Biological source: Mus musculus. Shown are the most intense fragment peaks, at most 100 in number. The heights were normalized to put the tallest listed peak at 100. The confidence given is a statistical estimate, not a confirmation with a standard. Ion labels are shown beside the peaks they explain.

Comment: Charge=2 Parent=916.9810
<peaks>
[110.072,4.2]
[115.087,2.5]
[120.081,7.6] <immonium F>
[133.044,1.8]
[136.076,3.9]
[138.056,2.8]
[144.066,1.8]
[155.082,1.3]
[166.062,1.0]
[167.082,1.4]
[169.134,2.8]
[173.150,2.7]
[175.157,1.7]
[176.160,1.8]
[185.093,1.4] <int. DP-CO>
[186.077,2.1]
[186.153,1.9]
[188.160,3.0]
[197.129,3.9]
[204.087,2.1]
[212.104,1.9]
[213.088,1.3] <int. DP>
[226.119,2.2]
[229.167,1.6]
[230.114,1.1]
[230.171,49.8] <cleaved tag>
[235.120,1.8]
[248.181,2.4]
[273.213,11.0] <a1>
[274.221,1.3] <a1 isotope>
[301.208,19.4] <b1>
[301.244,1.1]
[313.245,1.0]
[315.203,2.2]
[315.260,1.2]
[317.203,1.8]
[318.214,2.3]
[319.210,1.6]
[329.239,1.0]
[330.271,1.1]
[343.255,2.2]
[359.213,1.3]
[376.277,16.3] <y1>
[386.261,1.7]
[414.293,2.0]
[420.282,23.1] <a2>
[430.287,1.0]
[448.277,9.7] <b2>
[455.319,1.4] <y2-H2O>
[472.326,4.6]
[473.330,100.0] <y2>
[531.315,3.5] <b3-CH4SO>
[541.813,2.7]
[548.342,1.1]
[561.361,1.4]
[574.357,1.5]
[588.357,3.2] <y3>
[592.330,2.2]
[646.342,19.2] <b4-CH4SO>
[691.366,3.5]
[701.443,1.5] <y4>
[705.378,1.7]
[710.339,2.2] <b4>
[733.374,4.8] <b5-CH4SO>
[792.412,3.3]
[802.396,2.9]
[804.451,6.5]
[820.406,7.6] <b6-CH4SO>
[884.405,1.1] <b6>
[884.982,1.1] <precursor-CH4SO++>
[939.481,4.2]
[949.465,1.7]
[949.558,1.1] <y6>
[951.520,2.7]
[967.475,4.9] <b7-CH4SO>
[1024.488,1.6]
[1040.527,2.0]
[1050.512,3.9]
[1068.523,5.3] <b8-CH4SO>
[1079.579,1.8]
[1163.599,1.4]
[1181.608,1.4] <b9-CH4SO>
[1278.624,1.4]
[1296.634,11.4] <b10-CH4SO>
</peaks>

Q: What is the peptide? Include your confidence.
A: (tmt)-AFM(ox)N(deam)SSFTIDPK(tmt) (confidence 0.99)

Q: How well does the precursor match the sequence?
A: Compared with the calculated m/z (916.9789), the error amounts to +2.3 ppm.

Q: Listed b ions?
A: b1, b2, b4 and b6.

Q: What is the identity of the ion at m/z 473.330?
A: The peak at m/z 473.330 comes from y2, that is, the last 2 residues (PK), charge 1+.

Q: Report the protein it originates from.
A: Junctional adhesion molecule A (F11r, O88792), residues 182 to 193.